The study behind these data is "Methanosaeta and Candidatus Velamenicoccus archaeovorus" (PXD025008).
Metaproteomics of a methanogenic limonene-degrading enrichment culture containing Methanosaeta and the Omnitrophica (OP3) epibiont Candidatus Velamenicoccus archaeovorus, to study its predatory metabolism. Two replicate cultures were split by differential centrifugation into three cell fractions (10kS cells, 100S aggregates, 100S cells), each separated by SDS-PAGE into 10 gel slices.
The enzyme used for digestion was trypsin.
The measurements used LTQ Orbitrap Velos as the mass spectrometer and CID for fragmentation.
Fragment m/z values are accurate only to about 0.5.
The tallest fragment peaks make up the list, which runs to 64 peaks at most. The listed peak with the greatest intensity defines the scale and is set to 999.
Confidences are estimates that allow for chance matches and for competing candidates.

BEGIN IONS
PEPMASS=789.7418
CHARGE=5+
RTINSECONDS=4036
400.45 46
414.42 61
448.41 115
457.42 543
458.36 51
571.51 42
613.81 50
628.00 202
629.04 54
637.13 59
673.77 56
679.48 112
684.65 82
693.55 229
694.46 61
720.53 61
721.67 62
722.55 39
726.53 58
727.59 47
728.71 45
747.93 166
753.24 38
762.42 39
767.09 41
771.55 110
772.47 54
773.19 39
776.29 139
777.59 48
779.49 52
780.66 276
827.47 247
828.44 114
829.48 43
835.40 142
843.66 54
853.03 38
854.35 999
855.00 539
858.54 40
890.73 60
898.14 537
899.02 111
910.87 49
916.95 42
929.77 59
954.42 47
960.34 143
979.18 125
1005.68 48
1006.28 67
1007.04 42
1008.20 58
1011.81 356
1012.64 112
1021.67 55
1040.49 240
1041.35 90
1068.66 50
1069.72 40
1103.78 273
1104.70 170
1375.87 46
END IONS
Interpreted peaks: y4 (448.41), y7 (679.48), y9++ (457.42), y21+++ (747.93), y23+++ (835.40), y24+++ (854.35), y25+++ (898.14), b7 (827.47), b11++ (628.00), b12++ (693.55), b14++ (779.49), b15++ (853.03), b27+++ or b9 (1011.81), y29+++ or a10 (1040.49), b7 iso1 (828.44)
Proposed sequence: SPDNHYIPSGWMGDFGDLSMDDKYMGDPHSGSTSIK
Confidence in the match: probable
Alternatives: none found
PTMs: none; Molecular formula: C170H246N44O59S3; Intensity explained: 50%; Cleavages seen: 9 of 35; Neutral mass: 3943.673 Da; Order not fixed by the main ion series: S1-I7, P8-W11, G16-D27, P28-H29, S30-S32, T33-K36